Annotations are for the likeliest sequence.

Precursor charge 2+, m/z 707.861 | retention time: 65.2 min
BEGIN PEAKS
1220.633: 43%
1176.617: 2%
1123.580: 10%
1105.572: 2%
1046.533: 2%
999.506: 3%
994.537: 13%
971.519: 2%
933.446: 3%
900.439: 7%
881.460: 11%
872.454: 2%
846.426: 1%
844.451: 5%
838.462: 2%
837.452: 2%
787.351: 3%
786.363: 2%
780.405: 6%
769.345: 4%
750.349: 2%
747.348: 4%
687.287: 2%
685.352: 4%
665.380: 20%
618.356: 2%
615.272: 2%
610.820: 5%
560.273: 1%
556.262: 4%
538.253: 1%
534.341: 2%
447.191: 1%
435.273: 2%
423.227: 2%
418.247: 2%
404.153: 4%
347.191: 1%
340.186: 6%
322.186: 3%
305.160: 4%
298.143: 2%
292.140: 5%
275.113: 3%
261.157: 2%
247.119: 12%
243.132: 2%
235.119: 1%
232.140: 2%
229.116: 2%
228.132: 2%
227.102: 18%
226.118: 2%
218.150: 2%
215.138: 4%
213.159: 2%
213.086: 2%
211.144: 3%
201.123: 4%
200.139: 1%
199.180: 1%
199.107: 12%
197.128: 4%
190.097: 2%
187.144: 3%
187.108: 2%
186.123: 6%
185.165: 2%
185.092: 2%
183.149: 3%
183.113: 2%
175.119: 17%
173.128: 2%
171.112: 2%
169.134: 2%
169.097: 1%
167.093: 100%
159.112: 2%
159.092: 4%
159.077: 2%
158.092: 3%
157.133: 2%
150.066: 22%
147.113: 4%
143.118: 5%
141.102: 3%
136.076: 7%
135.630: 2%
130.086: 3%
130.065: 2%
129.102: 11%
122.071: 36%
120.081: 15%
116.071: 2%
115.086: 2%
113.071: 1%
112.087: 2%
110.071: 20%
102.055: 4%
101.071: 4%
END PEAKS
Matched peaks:
167.093: a1
1220.633: y10
110.071: imm(H)
665.380: y5
227.102: int. PE
175.119: y1
120.081: imm(F)
994.537: y8
199.107: int. PE-CO
881.460: y7
1123.580: y9
780.405: y6
340.186: int. PEL
292.140: b2
610.820: y10++
102.055: imm(E)
305.160: y2-NH3
215.138: int. LT
197.128: int. LT-H2O
556.262: int. PELTD
158.092: y1-NH3
322.186: y2
187.144: int. LT-CO
534.341: y4
750.349: b6
243.132: int. EL
435.273: y3
1105.572: y9-H2O
185.165: int. VI-CO
213.159: int. VI
261.157: int. IF
418.247: y3-NH3
112.087: imm(R-NH3)
447.191: int. TDMV
Shortlist:
1. (cam)-HPELTDMVIFR 0.75
2. H(cam)PELTDMVIFR 0.10
Organism: Escherichia coli

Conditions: The sample was obtained from Escherichia coli. Digestion protease: trypsin. MS2 spectra: HCD, acquired on Q Exactive.